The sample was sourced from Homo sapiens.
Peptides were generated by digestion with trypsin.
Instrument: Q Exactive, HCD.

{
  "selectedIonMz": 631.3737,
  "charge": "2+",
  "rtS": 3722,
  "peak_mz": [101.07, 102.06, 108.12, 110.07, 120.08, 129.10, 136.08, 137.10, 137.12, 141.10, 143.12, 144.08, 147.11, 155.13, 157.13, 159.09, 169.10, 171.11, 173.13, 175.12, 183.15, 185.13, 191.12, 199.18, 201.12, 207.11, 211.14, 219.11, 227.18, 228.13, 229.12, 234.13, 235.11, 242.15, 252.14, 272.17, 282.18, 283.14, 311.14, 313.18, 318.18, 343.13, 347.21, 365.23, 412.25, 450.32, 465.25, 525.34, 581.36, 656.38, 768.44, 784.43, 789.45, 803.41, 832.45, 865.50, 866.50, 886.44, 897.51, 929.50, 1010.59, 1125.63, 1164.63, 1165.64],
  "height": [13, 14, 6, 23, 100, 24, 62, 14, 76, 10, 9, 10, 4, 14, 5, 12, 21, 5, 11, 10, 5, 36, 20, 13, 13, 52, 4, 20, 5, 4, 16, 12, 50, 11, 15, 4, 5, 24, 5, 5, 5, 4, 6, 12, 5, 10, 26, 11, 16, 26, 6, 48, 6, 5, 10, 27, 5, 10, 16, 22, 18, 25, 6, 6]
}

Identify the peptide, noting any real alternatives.
K(+8)DLIQMLVQR(+10), almost certain, 99%

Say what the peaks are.
784.43  y6
185.13  y1
656.38  y5
1125.63  y9
1010.59  y8
897.51  y7
252.14  b2
101.07  immonium Q
365.23  b3
234.13  b2-H2O
525.34  y4
347.21  b3-H2O
412.25  y3
313.18  y2

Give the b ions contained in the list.
b2 and b3.